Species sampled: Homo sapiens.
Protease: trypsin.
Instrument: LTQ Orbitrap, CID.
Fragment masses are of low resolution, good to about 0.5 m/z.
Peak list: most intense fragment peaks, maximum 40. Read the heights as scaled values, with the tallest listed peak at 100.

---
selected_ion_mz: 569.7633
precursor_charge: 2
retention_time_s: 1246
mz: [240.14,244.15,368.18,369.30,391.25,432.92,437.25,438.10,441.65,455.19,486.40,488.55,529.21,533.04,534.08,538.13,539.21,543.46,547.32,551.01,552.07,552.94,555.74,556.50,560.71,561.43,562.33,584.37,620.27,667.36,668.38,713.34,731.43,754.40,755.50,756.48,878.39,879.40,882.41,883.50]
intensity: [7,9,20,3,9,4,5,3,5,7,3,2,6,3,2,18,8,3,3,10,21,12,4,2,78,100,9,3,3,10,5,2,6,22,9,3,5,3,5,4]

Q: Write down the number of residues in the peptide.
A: The peptide is 9 residues long.

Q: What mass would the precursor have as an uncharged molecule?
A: M = (m/z − 1.00728) × 2 = 1137.512 Da.

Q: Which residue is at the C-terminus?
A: Lysine [K].

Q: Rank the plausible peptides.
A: QQQSEM[+15.9949]FPK, probability 99%

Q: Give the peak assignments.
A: b2-NH3 at 240.14 | y2 at 244.15 | b3-NH3 at 368.18 | b3-NH3 iso1 at 369.30 | y3 at 391.25 | b4-NH3 at 455.19 | y4 at 538.13 | y4 iso1 at 539.21 | prec-H2O^2 at 560.71 | y5 at 667.36 | y5 iso1 at 668.38 | y6 at 754.40 | y6 iso1 at 755.50 | b7-NH3 at 878.39 | b7-NH3 iso1 at 879.40 | y7 at 882.41

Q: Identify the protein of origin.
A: Zinc finger protein 217 (ZNF217, O75362), residues 836 to 844.